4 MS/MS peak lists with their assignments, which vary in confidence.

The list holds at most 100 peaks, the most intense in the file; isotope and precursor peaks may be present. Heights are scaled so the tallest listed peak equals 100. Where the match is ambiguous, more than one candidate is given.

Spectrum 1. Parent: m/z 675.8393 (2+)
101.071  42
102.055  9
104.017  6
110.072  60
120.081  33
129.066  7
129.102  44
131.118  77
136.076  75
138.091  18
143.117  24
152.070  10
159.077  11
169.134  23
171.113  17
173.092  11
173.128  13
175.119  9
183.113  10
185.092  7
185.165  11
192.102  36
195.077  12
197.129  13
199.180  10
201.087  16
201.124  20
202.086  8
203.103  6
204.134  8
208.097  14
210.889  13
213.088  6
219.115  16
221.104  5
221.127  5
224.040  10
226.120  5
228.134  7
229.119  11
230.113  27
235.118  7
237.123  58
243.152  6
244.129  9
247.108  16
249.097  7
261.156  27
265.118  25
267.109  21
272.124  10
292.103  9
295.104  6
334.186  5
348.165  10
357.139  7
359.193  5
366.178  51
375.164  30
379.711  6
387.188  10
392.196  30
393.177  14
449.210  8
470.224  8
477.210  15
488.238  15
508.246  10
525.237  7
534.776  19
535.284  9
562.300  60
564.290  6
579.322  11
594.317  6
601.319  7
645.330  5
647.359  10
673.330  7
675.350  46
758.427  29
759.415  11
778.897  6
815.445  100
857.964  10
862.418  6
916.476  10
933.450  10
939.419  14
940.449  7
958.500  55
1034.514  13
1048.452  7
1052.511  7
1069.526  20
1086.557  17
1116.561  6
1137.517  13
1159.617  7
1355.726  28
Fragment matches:
204.134: y2+ +GK
261.156: y3+ +G
392.196: y4+ +M
562.300: y6+ +GL
758.427: y8+ +PV
379.711: y8++
815.445: y9+ +G
958.500: y10+ +E(+14.02)
1086.557: y11+ +Q
594.317: y12++ +T
265.118: b2+ +YT
393.177: b3+ +Q
129.102: y1-H2O+
244.129: y3-NH3+
1069.526: y11-NH3+
534.776: y11-H2O++
247.108: b2-H2O+
375.164: b3-H2O+
237.123: a2+
101.071: Q immonium
136.076: Y immonium
Proposed sequence: YTQE(+14.02)GPVGLMGGK (strong)
Calculated mass: 1349.6649 Da
Bond coverage: 9 of 12
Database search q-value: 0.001
Source protein: FMN-dependent NADH:quinone oxidoreductase 1 (azoR1, O35022)
Taxon: Bacillus subtilis
Precursor neutral mass: 1349.664 Da
Order taken from the database: P6-V7, G8-L9, G12-K13

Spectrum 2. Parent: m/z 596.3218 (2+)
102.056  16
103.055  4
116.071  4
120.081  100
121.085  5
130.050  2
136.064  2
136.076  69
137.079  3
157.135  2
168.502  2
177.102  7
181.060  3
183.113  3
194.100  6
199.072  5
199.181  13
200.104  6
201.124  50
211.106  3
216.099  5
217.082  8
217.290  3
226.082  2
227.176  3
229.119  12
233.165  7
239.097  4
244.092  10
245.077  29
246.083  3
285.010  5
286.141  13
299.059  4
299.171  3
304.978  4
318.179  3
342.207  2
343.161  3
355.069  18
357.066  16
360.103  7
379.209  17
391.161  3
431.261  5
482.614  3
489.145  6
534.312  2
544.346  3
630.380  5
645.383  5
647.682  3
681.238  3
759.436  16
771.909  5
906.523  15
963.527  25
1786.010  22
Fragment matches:
318.179: y2+ +E(+14.02)R
431.261: y3+ +L
544.346: y4+ +L
759.436: y6+ +NT
963.527: y8+ +GF
229.119: b2+ +DL
286.141: b3+ +G
211.106: b2-H2O+
201.124: a2+
120.081: F immonium
121.085: F immonium isotope
Proposed sequence: DLGFNTLLE(+14.02)R (moderate); else DLGFNTLLER(+14.02) (very weak)
The peaks do not settle the modification site.
Source protein: DNA polymerase I (polA, O34996)
Taxon: Bacillus subtilis
Precursor neutral mass: 1190.629 Da

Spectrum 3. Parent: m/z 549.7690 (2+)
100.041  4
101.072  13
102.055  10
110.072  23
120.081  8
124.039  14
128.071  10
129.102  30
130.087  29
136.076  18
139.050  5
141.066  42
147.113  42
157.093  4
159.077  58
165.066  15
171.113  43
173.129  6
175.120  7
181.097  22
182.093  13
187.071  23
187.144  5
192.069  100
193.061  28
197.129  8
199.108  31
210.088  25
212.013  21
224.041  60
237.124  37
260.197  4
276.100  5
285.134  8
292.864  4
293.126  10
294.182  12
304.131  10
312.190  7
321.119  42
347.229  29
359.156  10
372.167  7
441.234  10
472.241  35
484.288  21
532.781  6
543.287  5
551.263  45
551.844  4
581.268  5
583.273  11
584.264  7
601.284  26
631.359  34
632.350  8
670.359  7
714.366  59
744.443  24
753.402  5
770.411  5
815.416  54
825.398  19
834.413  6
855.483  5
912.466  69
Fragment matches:
147.113: y1+ +K
359.156: y3+ +N(-17.03)D
472.241: y4+ +L
601.284: y5+ +E
714.366: y6+ +L
815.416: y7+ +T
912.466: y8+ +P
187.071: b2+ +GE
129.102: y1-H2O+
130.087: y1-NH3+
583.273: y5-H2O+
159.077: a2+
294.182: internal-PTL-H2O
312.190: internal-PTL
441.234: internal-EPTL
102.055: E immonium
Proposed sequence: GEPTLELN(-17.03)DK (moderate)
Precursor neutral mass: 1097.523 Da

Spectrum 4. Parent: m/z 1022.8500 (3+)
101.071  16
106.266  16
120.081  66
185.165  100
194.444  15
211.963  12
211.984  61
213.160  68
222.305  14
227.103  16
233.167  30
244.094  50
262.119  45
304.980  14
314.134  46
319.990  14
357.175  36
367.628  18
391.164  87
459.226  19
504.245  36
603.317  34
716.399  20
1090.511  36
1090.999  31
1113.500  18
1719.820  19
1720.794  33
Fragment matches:
244.094: b3+ +DAG
357.175: b4+ +L
504.245: b5+ +F
603.317: b6+ +V
314.134: internal-PES
101.071: Q immonium
120.081: F immonium
Proposed sequence: DAGLFVTNEPGNAQVLPESYQN(+0.98)LYRLR with an M+1 precursor (very weak); else DAGLFVTN(+0.98)EPGNAQVLPESYQNLYRLR with an M+1 precursor (very weak); else DAGLFVTNEPGN(+0.98)AQVLPESYQNLYRLR with an M+1 precursor (very weak); else DAGLFVTNEPGNAQVLPESYQ(+0.98)NLYRLR with an M+1 precursor (very weak)
Precursor neutral mass: 3065.528 Da (M+1 peak)

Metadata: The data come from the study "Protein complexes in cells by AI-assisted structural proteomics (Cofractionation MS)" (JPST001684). The sample was taken from Bacillus subtilis subsp. subtilis str. 168. Proteins were digested with trypsin. Run on Q Exactive.